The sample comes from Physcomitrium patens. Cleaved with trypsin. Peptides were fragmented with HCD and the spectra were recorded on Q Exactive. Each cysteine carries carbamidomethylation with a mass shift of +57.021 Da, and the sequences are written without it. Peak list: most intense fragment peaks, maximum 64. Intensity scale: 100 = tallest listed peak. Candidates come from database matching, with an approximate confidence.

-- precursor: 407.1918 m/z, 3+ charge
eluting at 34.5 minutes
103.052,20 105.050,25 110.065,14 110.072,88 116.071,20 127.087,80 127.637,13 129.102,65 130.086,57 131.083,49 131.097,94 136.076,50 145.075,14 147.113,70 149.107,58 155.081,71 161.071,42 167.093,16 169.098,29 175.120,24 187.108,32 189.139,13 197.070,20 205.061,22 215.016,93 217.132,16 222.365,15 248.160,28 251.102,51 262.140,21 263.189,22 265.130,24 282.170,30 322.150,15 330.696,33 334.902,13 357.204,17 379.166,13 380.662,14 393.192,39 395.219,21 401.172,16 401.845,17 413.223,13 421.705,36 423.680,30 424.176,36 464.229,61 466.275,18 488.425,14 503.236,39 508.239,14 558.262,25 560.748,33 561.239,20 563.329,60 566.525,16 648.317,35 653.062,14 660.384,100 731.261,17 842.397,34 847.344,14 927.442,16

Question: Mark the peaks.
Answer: imm. H = 110.072; y2-17^2 = 116.071; y1-18 = 129.102; y1-17 = 130.086; imm. Y = 136.076; y1 = 147.113; a2 = 187.108; y2 = 248.160; y7^2 = 393.192; y8^2 = 421.705; y9^2 = 503.236; y10^2 = 560.748; y6 = 648.317; y8 = 842.397

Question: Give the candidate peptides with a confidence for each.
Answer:
* VDYGHEEAATK | 99%